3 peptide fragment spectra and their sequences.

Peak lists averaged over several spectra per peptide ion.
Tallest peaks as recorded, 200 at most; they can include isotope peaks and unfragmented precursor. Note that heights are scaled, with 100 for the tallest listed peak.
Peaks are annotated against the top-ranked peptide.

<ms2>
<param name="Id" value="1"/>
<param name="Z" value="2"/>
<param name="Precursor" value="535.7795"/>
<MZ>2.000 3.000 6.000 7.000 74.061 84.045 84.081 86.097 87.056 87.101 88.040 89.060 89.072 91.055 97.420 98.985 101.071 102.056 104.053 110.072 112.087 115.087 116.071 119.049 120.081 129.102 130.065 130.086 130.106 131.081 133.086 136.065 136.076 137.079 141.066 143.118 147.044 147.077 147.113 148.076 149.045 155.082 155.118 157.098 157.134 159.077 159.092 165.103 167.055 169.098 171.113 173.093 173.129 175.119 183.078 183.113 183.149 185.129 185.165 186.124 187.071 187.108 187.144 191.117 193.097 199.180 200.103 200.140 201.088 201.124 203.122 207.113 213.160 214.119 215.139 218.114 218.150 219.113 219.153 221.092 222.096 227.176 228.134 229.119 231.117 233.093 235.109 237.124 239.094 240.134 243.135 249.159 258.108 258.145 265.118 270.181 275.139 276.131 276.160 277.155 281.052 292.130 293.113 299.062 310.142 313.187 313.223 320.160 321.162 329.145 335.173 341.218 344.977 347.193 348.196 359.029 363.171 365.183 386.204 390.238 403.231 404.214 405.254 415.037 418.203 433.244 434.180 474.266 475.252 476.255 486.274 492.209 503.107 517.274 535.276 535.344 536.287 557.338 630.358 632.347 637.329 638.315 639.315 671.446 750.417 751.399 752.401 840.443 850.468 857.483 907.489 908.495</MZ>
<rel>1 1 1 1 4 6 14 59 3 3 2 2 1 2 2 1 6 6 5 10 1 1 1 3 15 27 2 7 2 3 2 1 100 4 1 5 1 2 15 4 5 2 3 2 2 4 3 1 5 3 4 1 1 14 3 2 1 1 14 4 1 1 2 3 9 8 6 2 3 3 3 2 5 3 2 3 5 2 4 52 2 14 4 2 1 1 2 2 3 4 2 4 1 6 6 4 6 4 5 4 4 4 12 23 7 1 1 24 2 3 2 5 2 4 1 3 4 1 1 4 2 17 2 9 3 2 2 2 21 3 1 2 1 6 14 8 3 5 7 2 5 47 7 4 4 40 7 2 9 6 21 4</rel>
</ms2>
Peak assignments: 84.08 (immonium K-NH3), 86.10 (immonium L/I), 87.10 (immonium L/I isotope), 129.10 (y_1-H2O+), 130.09 (y_1-NH3+), 130.11 (y_1-H2O+ isotope), 136.08 (immonium Y), 137.08 (immonium Y isotope), 147.11 (y_1+), 157.10 (internal-GV), 173.09 (internal-AQ(+0.98)-CO), 185.17 (internal-VI-CO), 193.10 (a_2+), 200.10 (internal-AGA), 201.09 (internal-AQ(+0.98)), 207.11 (internal-YA-CO), 213.16 (internal-VI), 221.09 (b_2+), 222.10 (b_2+ isotope), 235.11 (internal-YA), 249.16 (internal-IY-CO), 258.11 (internal-GAQ(+0.98)), 258.15 (y_2-H2O+), 270.18 (internal-GVI), 277.16 (internal-IY), 292.13 (internal-YAG), 320.16 (b_3+), 321.16 (b_3+ isotope), 329.15 (internal-AGAQ(+0.98)), 347.19 (y_3+), 348.20 (internal-IYA), 363.17 (internal-YAGA), 386.20 (y_4-H2O+), 404.21 (y_4+), 405.25 (a_4+), 433.24 (b_4+), 475.25 (y_5+), 476.26 (y_5+ isotope), 638.32 (y_6+), 639.32 (y_6+ isotope), 751.40 (y_7+), 752.40 (y_7+ isotope), 850.47 (y_8+), 907.49 (y_9+), 908.50 (y_9+ isotope)
Possible peptides:
#1 YGVIYAGAQ(+0.98)K (99%)
Molecular formula: C50H75N11O15
Explained intensity: 59%
Taxon: Escherichia coli

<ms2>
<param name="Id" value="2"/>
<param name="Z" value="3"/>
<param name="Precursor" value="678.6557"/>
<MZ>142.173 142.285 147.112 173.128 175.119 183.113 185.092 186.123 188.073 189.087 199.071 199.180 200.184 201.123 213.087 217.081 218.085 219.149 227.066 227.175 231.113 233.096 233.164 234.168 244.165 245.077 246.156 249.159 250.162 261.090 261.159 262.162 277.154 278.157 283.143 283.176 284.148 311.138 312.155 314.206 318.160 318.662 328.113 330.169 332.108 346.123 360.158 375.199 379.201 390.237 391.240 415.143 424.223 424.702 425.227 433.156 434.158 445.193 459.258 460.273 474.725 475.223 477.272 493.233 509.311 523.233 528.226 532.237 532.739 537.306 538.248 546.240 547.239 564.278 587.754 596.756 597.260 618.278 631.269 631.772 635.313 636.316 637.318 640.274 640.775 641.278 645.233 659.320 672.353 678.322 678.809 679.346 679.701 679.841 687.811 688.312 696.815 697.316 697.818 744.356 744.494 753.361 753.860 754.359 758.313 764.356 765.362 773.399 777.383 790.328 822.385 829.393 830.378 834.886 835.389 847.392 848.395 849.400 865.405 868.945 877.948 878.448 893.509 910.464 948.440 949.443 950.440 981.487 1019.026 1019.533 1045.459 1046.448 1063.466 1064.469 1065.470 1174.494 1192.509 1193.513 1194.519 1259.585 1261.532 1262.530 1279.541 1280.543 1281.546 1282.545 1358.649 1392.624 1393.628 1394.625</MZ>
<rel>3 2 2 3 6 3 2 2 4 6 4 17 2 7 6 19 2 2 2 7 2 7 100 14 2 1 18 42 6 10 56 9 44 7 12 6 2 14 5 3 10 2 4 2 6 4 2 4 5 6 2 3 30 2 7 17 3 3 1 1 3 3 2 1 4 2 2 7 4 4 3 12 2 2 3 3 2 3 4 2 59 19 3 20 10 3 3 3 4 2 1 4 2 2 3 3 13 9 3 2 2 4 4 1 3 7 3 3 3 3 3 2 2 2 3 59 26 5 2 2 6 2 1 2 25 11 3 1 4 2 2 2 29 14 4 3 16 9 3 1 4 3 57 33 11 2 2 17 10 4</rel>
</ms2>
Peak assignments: 173.13 (internal-IS-CO), 175.12 (y_1+), 183.11 (internal-IS-H2O), 189.09 (internal-SE-CO), 199.07 (internal-SE-H2O), 199.18 (internal-LI-CO), 200.18 (internal-LI-CO isotope), 201.12 (internal-IS), 217.08 (internal-SE), 218.09 (internal-SE isotope), 227.07 (internal-ED-H2O), 227.18 (internal-LI), 233.16 (a_2+), 234.17 (a_2+ isotope), 245.08 (internal-ED), 246.16 (y_2+), 249.16 (internal-YL-CO), 250.16 (internal-YL-CO isotope), 261.16 (b_2+), 262.16 (b_2+ isotope), 277.15 (internal-YL), 278.16 (internal-YL isotope), 283.14 (internal-FY-CO), 284.15 (internal-FY-CO isotope), 311.14 (internal-FY), 312.16 (internal-ISE-H2O), 314.21 (internal-LIS), 318.16 (y_5++), 318.66 (y_5++ isotope), 330.17 (internal-ISE), 332.11 (internal-SED), 375.20 (y_3+), 390.24 (internal-YLI), 391.24 (internal-YLI isotope), 424.22 (b_3+), 425.23 (b_3+ isotope), 445.19 (internal-ISED), 477.27 (internal-YLIS), 509.31 (a_4+), 537.31 (b_4+), 635.31 (y_5+), 636.32 (y_5+ isotope), 637.32 (y_5+ 2nd isotope), 764.36 (y_6+), 765.36 (y_6+ isotope), 847.39 (y_7-H2O+), 848.40 (y_7-H2O+ isotope), 849.40 (y_7-H2O+ 2nd isotope), 865.41 (y_7+), 981.49 (b_8+)
Possible peptides:
#1 LFYLISEDM(+57.02)TEPYEAR (98%)
Molecular formula: C92H136N20O30S
Explained intensity: 55%
Taxon: Escherichia coli

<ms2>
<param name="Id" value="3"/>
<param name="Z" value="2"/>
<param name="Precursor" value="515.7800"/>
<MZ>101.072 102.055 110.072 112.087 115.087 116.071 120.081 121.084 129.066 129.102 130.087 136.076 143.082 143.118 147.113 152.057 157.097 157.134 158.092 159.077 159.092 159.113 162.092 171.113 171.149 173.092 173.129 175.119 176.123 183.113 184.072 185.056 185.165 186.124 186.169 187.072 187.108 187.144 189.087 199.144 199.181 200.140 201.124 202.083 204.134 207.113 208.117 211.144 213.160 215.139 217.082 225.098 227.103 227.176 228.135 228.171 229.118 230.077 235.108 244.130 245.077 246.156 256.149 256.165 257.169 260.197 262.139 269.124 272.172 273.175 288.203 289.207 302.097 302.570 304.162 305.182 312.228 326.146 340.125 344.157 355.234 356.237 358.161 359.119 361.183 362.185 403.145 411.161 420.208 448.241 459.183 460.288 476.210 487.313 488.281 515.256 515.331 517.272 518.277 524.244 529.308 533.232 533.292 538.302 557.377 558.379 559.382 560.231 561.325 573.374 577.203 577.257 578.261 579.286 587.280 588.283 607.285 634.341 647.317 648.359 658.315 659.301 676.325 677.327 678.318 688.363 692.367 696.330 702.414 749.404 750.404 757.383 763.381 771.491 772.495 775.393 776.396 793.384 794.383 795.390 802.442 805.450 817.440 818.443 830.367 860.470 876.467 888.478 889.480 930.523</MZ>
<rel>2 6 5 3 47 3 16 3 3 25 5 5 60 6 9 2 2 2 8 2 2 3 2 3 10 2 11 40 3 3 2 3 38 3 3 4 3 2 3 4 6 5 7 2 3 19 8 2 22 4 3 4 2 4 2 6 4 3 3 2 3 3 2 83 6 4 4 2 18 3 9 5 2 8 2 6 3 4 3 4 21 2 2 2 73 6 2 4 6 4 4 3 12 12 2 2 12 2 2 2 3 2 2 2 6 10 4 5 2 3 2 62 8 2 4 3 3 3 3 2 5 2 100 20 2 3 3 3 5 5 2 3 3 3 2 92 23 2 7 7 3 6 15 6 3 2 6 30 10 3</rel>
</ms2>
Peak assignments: 102.06 (immonium E), 112.09 (immonium R-NH3), 115.09 (a_1+), 143.08 (b_1+), 158.09 (y_1-NH3+), 159.08 (internal-GE-CO), 171.15 (internal-VV-CO), 173.13 (internal-VT-CO), 175.12 (y_1+), 176.12 (y_1+ isotope), 183.11 (internal-VT-H2O), 185.17 (internal-IV-CO), 186.17 (internal-IV-CO isotope), 187.07 (internal-GE), 189.09 (internal-TD-CO), 199.14 (internal-VV), 201.12 (internal-VT), 213.16 (internal-IV), 217.08 (internal-TD), 228.17 (a_2+), 256.17 (b_2+), 257.17 (b_2+ isotope), 302.10 (internal-DGE), 304.16 (y_2+), 312.23 (internal-IVV), 344.16 (y_3-NH3+), 355.23 (b_3+), 356.24 (b_3+ isotope), 361.18 (y_3+), 362.19 (y_3+ isotope), 403.15 (internal-TDGE), 459.18 (y_4-NH3+), 476.21 (y_4+), 560.23 (y_5-NH3+), 577.26 (y_5+), 578.26 (y_5+ isotope), 658.32 (y_6-H2O+), 659.30 (y_6-NH3+), 676.33 (y_6+), 677.33 (y_6+ isotope), 757.38 (y_7-H2O+), 775.39 (y_7+), 776.40 (y_7+ isotope), 888.48 (y_8+), 889.48 (y_8+ isotope)
Possible peptides:
#1 (+43.01)-VIVVTDGER (99%)
Molecular formula: C43H75N13O16
Explained intensity: 65%
Taxon: Escherichia coli

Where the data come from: Sample origin: Escherichia coli. Precursors were fragmented using HCD.